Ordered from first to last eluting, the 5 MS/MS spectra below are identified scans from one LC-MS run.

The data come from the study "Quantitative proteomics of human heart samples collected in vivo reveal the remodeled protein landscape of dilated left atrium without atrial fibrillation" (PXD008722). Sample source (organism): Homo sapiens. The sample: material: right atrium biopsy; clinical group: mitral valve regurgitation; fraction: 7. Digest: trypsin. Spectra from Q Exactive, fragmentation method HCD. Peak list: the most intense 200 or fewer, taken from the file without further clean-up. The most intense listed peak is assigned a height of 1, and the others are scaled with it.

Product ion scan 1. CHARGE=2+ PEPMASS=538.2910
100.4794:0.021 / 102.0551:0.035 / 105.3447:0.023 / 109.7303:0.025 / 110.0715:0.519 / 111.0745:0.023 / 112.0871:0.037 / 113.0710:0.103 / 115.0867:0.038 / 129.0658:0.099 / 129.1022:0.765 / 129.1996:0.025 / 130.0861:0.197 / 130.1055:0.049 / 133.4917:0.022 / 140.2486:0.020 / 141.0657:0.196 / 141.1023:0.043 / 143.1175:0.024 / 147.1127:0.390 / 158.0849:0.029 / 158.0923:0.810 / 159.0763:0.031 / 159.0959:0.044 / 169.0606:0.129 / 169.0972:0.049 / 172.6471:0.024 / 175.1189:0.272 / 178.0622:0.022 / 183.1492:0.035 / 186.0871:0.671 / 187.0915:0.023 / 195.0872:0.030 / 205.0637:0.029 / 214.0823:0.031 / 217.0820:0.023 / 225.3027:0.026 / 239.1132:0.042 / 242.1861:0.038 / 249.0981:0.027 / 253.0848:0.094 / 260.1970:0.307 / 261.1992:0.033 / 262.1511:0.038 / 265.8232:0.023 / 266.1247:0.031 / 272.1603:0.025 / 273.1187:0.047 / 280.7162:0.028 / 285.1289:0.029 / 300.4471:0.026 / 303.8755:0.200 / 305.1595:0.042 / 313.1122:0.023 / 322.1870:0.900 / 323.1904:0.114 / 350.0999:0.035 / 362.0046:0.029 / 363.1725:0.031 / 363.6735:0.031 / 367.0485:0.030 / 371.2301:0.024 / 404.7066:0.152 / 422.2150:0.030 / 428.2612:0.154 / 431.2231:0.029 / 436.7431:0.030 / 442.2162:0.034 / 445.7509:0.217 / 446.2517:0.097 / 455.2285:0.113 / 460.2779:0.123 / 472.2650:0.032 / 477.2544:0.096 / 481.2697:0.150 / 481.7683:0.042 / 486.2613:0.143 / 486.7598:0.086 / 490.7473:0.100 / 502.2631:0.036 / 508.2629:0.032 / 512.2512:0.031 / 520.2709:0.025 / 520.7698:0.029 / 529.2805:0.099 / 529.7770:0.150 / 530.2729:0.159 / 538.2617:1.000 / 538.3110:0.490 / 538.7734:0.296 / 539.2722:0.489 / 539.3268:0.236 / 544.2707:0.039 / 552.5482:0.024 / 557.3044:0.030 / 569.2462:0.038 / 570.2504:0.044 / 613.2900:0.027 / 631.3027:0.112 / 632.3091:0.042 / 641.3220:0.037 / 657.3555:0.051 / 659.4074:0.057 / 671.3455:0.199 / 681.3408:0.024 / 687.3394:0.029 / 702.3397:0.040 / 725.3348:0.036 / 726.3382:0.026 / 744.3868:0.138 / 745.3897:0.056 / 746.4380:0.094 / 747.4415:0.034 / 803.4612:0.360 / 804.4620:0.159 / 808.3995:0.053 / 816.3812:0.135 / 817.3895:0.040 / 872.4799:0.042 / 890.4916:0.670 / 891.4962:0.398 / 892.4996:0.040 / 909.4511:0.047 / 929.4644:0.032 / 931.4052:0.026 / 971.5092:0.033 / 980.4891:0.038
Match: NASGSAKAEIK
Conf.: 99%
Precursor mass error: +0.5 ppm
Protein: Titin (TTN, Q8WZ42)
Peaks accounted for:
102.0551,Imm-E
129.1022,y1-H2O
130.0861,y1-NH3
130.1055,y1-H2O isotope
141.0657,AS-H2O internal
147.1127,y1
158.0923,a2
159.0763,AS internal
159.0959,a2 isotope
169.0606,b2-NH3
186.0871,b2
187.0915,b2 isotope
242.1861,y2-H2O
260.1970,y2
261.1992,y2 isotope
273.1187,b3
313.1122,b4-NH3
371.2301,y3-H2O
436.7431,y9-H2O++
445.7509,y9++
446.2517,y9++ isotope
460.2779,y4
472.2650,y10-H2O++
481.2697,y10++
481.7683,y10++ isotope
529.2805,parent-H2O++
529.7770,parent-NH3++
659.4074,y6
687.3394,b8
746.4380,y7
747.4415,y7 isotope
803.4612,y8
804.4620,y8 isotope
816.3812,b9
817.3895,b9 isotope
872.4799,y9-H2O
890.4916,y9
891.4962,y9 isotope
892.4996,y9 2nd isotope
929.4644,b10

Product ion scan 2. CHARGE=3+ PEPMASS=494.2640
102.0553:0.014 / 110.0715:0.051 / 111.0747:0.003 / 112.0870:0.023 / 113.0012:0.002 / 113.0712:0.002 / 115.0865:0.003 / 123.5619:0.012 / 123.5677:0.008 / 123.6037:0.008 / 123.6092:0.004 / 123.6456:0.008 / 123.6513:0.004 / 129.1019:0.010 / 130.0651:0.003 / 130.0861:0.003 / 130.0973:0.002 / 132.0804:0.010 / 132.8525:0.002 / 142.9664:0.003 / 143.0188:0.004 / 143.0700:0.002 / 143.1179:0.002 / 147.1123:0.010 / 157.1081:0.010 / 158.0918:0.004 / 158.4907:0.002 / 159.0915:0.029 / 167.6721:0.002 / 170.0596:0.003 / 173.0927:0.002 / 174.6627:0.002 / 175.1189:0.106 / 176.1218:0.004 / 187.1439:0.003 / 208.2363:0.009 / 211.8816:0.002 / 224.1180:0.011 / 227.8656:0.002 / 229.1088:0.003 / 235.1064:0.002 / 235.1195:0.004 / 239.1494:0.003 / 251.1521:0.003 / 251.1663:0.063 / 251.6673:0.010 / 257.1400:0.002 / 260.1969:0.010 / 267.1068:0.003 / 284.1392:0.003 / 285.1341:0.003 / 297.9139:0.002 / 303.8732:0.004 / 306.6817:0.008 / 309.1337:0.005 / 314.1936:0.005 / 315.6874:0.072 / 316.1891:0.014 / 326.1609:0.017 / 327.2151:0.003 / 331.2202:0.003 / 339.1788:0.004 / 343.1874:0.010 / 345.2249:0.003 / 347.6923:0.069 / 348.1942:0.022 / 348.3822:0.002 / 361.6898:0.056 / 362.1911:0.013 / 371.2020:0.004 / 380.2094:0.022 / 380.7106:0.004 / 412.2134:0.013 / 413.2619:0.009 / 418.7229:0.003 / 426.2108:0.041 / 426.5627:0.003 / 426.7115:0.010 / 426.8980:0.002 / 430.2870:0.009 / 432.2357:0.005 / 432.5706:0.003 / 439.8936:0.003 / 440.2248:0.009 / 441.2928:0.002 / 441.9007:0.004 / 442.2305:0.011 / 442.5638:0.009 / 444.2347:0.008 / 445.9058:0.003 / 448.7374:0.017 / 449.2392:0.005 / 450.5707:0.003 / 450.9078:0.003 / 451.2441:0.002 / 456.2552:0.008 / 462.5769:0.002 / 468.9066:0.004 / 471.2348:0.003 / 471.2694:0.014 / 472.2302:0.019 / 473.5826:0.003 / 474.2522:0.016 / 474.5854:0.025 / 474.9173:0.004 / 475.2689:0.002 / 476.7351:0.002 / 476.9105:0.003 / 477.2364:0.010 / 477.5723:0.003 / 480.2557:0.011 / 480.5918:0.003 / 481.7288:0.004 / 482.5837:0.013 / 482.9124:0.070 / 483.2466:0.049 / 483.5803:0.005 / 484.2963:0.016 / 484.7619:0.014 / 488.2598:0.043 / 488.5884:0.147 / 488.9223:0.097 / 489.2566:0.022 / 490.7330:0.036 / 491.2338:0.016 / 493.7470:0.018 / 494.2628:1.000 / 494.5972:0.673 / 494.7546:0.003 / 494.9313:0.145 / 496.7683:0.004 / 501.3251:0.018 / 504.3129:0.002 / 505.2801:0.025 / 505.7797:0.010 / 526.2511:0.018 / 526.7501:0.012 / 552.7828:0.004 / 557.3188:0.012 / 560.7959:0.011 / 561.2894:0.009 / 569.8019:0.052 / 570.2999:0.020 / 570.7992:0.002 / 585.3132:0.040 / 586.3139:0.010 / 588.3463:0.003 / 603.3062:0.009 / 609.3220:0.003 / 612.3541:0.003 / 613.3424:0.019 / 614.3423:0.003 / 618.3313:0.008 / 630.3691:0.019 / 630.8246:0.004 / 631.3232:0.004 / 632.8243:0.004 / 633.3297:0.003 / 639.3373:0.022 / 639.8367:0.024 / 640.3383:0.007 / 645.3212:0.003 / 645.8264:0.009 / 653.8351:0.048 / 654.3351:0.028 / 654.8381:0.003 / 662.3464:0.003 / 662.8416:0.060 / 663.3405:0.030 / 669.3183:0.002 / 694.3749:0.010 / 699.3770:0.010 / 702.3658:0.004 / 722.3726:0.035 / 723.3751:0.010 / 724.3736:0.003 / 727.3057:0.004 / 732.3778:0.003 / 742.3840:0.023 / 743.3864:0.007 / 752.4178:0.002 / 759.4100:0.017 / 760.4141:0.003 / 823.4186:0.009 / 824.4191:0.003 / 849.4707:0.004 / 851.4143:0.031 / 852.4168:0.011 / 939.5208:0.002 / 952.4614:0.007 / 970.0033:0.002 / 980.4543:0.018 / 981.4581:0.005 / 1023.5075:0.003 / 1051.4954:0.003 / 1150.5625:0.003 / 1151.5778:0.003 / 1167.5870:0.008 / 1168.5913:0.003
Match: WRELHEEAVRR
Conf.: 90%
Not ruled out: RWELHEEAVRR, probability 10%
These differ by one swap of neighbours.
Precursor mass error: +0.5 ppm
Protein: Dystrophin (DMD, P11532)
Peaks accounted for (top candidate):
102.0553,Imm-E
110.0715,Imm-H
111.0747,Imm-H isotope
112.0870,Imm-R-NH3
157.1081,y1-H2O
158.0918,y1-NH3
159.0915,Imm-W
175.1189,y1
176.1218,y1 isotope
251.1521,LH internal
251.1663,y4++
251.6673,y4++ isotope
267.1068,HE internal
306.6817,y5-H2O++
314.1936,y2-NH3
315.6874,y5++
316.1891,y5++ isotope
326.1609,b2-NH3
327.2151,AVR internal
331.2202,y2
343.1874,b2
361.6898,b5++
362.1911,b5++ isotope
371.2020,y6-H2O++
380.2094,y6++
380.7106,y6++ isotope
413.2619,y3-NH3
426.2108,b6++
426.7115,b6++ isotope
430.2870,y3
432.2357,y10+++
432.5706,y10+++ isotope
440.2248,y7-NH3++
444.2347,a3
448.7374,y7++
449.2392,y7++ isotope
456.2552,EAVR internal
472.2302,b3
481.7288,b7-H2O++
484.2963,y4-NH3
488.2598,parent-H2O+++
488.5884,parent-NH3+++
488.9223,parent-NH3+++ isotope
489.2566,parent-NH3+++ 2nd isotope
490.7330,b7++
491.2338,b7++ isotope
494.2628,parent+++
494.5972,parent+++ isotope
494.9313,parent+++ 2nd isotope
496.7683,y8-NH3++
501.3251,y4
505.2801,y8++
505.7797,y8++ isotope
526.2511,b8++
526.7501,b8++ isotope
557.3188,a4
560.7959,y9-H2O++
561.2894,y9-NH3++
569.8019,y9++
570.2999,y9++ isotope
570.7992,y9++ 2nd isotope
585.3132,b4
586.3139,b4 isotope
612.3541,y5-H2O
613.3424,y5-NH3
614.3423,y5-NH3 isotope
630.3691,y5
639.3373,y10-NH3++
639.8367,y10-NH3++ isotope
640.3383,y10-NH3++ 2nd isotope
645.3212,b10-NH3++
653.8351,b10++
654.3351,b10++ isotope
654.8381,b10++ 2nd isotope
694.3749,a5
722.3726,b5
723.3751,b5 isotope
724.3736,b5 2nd isotope
742.3840,y6-NH3
743.3864,y6-NH3 isotope
759.4100,y6
760.4141,y6 isotope
823.4186,a6
824.4191,a6 isotope
851.4143,b6
852.4168,b6 isotope
952.4614,a7
980.4543,b7
981.4581,b7 isotope
1051.4954,b8
1150.5625,b9

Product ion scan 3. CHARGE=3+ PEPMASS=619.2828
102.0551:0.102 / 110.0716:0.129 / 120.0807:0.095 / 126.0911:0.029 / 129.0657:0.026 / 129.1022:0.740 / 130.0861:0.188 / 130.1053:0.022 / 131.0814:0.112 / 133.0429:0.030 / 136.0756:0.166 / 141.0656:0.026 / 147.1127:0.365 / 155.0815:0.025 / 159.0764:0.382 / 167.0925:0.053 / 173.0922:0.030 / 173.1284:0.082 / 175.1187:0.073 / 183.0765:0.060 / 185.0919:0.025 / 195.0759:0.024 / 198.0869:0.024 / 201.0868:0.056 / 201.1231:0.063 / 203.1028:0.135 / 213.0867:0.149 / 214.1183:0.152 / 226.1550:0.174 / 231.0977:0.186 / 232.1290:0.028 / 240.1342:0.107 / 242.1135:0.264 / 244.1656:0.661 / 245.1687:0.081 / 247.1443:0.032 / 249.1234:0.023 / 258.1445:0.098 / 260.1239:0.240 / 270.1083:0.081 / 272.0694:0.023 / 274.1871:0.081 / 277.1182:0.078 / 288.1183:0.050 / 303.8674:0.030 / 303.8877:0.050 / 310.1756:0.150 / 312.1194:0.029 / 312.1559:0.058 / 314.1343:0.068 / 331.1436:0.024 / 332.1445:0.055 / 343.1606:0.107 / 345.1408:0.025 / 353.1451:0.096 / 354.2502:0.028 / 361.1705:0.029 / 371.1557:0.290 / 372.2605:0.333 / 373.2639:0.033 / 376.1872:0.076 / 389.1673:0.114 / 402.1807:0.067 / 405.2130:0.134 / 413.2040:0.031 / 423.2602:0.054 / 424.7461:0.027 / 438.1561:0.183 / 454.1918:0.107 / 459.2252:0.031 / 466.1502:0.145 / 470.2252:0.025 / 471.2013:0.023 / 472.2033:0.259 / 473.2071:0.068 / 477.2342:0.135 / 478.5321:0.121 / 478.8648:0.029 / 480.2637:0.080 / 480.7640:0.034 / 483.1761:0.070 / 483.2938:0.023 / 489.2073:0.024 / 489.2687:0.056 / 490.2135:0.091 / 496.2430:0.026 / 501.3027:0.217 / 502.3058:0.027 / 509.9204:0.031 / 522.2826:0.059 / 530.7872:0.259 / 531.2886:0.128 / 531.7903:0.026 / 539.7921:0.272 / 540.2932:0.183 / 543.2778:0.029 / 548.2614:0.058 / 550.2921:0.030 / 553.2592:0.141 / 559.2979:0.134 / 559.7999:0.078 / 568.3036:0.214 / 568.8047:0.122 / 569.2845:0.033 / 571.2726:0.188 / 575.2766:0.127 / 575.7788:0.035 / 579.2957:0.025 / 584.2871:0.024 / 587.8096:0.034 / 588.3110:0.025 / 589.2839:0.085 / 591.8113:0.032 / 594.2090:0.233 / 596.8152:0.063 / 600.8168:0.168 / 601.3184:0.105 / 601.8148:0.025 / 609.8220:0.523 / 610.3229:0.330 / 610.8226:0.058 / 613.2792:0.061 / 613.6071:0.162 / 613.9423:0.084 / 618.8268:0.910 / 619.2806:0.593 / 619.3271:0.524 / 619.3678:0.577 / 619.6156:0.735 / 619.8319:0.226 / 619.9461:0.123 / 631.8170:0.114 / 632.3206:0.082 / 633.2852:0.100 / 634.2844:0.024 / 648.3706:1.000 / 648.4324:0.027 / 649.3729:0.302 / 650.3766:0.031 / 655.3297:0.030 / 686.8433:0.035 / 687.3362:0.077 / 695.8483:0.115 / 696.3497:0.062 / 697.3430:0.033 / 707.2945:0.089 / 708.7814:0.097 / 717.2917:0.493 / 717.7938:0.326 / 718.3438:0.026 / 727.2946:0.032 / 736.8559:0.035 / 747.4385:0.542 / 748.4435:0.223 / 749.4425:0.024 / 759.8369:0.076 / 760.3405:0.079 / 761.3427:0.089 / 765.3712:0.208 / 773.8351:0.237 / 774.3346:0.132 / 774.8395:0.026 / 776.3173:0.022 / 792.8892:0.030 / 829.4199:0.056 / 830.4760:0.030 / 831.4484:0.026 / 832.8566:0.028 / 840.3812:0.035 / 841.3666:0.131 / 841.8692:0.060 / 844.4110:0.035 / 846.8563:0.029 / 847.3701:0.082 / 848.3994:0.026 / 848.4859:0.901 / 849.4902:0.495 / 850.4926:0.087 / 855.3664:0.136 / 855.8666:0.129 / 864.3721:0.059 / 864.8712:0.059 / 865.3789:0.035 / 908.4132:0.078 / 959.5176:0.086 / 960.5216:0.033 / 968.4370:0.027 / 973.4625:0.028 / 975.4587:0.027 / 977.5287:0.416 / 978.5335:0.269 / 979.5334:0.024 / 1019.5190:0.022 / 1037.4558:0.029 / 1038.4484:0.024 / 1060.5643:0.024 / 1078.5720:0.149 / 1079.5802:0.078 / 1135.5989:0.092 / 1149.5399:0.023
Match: [-17.0265]-QC[+57.0215]GHQISAC[+57.0215]HRDIYK
Conf.: 85%
Not ruled out: none of these, probability 15%
Precursor mass error: +0.6 ppm
Protein: Plasma kallikrein (KLKB1, P03952)
Peaks accounted for:
110.0716,Imm-H
129.1022,y1-H2O
130.0861,y1-NH3
130.1053,y1-H2O isotope
133.0429,Imm-C(cam)
136.0756,Imm-Y
147.1127,y1
272.0694,b2
310.1756,y2
345.1408,b6-H2O++
423.2602,y3
438.1561,a4
466.1502,b4
496.2430,y7++
509.9204,y12+++
575.2766,y9++
575.7788,y9++ isotope
594.2090,b5
613.2792,parent-H2O+++
613.6071,parent-NH3+++
613.9423,parent-NH3+++ isotope
619.2806,parent+++
619.6156,parent+++ isotope
619.9461,parent+++ 2nd isotope
631.8170,y10++
632.3206,y10++ isotope
686.8433,y11-H2O++
687.3362,y11-NH3++
695.8483,y11++
696.3497,y11++ isotope
707.2945,b6
708.7814,b12-NH3++
717.2917,b12++
717.7938,b12++ isotope
773.8351,b13++
774.3346,b13++ isotope
774.8395,b13++ 2nd isotope
776.3173,b7-H2O
792.8892,y13++
831.4484,y6
846.8563,b14-NH3++
855.3664,b14++
855.8666,b14++ isotope
973.4625,y7-H2O
1149.5399,y9
Probably co-isolated: TGTETVFEKPK (2+, m/z 618.83): b2 159.0764, y2 244.1656, b3 260.1239, y3 372.2605, b4 389.1673, b5 490.2135, y4 501.3027, b6 589.2839, y5 648.3706, y6 747.4385, y7 848.4859, y8 977.5287, y9 1078.5720, y10 1135.5989

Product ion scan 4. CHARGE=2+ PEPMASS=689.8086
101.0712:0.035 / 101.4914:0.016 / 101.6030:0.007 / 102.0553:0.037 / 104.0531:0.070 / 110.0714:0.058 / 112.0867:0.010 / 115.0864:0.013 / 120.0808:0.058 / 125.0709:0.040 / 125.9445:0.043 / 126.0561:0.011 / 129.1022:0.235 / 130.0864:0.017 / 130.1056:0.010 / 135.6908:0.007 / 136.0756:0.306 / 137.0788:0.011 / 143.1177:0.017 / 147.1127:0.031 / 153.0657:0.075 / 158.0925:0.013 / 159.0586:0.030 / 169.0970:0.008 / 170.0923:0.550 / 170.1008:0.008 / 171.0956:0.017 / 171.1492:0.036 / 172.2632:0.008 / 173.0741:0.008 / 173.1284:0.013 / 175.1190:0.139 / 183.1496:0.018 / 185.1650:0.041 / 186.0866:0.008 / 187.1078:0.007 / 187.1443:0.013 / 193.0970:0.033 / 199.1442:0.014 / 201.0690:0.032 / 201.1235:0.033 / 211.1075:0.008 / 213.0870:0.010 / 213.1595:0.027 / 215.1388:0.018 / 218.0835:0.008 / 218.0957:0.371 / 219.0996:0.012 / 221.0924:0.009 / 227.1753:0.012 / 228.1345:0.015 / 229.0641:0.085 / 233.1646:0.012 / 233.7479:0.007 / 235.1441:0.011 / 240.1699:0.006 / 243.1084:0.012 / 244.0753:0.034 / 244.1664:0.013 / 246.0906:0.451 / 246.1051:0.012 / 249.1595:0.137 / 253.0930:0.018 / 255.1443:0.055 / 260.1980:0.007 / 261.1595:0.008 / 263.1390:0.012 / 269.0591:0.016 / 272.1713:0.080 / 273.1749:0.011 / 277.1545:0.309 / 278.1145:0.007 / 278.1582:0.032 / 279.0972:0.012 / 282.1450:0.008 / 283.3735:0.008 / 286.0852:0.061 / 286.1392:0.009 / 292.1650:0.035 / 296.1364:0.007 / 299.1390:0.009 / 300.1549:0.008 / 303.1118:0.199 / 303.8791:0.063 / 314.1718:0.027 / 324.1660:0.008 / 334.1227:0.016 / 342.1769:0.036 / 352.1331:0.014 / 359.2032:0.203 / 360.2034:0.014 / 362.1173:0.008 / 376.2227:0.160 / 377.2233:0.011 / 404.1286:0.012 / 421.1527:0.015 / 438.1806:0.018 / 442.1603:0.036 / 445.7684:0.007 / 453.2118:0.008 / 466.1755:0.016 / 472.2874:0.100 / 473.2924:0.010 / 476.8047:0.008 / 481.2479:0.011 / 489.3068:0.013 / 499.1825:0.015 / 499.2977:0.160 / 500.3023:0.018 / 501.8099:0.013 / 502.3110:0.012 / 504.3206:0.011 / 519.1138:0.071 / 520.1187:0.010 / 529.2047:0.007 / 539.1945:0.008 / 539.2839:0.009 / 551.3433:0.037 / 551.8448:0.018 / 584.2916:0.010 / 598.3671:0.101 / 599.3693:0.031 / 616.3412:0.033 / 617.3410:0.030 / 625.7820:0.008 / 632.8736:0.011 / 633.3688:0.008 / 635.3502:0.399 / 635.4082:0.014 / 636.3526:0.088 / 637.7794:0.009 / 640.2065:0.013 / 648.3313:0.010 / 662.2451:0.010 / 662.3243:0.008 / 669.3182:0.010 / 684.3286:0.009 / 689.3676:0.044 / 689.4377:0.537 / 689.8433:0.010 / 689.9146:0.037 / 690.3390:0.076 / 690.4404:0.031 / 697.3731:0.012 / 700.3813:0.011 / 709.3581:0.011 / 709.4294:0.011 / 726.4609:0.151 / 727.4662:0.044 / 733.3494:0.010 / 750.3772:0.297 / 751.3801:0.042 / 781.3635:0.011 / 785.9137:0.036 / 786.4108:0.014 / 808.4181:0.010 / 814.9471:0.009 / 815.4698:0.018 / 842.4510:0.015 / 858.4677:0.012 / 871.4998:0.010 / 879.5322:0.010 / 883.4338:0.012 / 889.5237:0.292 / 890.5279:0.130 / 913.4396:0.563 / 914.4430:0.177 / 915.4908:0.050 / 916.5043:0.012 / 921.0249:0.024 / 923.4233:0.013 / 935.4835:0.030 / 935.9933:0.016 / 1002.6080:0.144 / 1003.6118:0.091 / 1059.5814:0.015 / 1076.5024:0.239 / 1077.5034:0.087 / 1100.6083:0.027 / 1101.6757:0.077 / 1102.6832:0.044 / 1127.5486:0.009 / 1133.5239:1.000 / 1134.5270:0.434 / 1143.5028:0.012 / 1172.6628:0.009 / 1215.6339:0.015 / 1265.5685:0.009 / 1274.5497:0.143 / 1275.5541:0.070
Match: NMGYYDYISPR
Conf.: 99%
Precursor mass error: +0.2 ppm
Protein: 2-oxoglutarate dehydrogenase-like, mitochondrial (OGDHL, Q9ULD0)
Peaks accounted for:
104.0531,Imm-M
112.0867,Imm-R-NH3
136.0756,Imm-Y
137.0788,Imm-Y isotope
158.0925,y1-NH3
173.1284,IS-CO internal
175.1190,y1
193.0970,GY-CO internal
201.1235,IS internal
218.0957,a2
219.0996,a2 isotope
221.0924,GY internal
229.0641,b2-NH3
246.0906,b2
255.1443,y2-NH3
272.1713,y2
273.1749,y2 isotope
279.0972,YD internal
286.0852,b3-NH3
303.1118,b3
342.1769,y3-NH3
352.1331,MGY internal
359.2032,y3
360.2034,y3 isotope
438.1806,a4
442.1603,YYD internal
466.1755,b4
472.2874,y4
473.2924,y4 isotope
499.1825,GYYD internal
635.3502,y5
636.3526,y5 isotope
733.3494,y6-NH3
750.3772,y6
751.3801,y6 isotope
913.4396,y7
914.4430,y7 isotope
1076.5024,y8
1077.5034,y8 isotope
1133.5239,y9
1134.5270,y9 isotope
Probably co-isolated: LYVIYKVPQVR (2+, m/z 689.42): b2 277.1545, b3 376.2227, b4 489.3068, y4 499.2977, y5 598.3671, y6 726.4609, b7 879.5322, y7 889.5237, y8 1002.6080, y9 1101.6757

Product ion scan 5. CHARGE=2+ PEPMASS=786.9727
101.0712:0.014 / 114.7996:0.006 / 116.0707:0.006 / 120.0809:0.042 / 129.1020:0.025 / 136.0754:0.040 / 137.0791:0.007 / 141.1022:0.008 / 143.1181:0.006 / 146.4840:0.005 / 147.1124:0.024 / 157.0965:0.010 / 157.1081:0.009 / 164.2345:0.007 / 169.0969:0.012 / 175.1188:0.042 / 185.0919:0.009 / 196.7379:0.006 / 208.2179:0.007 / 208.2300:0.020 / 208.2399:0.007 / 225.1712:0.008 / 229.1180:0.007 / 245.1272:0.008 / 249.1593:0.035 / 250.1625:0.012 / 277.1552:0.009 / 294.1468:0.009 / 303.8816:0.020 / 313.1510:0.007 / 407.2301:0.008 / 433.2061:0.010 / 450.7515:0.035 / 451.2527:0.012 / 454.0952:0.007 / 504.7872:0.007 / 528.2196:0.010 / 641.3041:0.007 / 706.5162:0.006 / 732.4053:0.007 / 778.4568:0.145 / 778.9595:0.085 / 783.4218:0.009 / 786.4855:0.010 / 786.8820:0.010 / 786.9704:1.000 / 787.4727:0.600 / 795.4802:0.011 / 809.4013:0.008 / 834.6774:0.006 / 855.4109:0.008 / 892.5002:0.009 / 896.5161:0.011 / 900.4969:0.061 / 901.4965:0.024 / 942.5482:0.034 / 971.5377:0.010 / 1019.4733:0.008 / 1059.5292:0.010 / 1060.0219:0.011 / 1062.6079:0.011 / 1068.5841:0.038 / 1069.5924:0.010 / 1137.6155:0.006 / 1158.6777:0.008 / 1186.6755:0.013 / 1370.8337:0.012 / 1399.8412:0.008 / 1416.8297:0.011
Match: RILQAVNFPFLVR
Conf.: 99%
Precursor mass error: +0.5 ppm
Protein: cAMP-dependent protein kinase catalytic subunit beta (PRKACB, P22694)
Peaks accounted for:
101.0712,Imm-Q
120.0809,Imm-F
157.1081,y1-H2O
175.1188,y1
778.4568,y6
786.9704,parent++
787.4727,parent++ isotope
795.4802,b7
892.5002,y7
942.5482,b8
1062.6079,y9
1158.6777,a10
1186.6755,b10
1416.8297,y12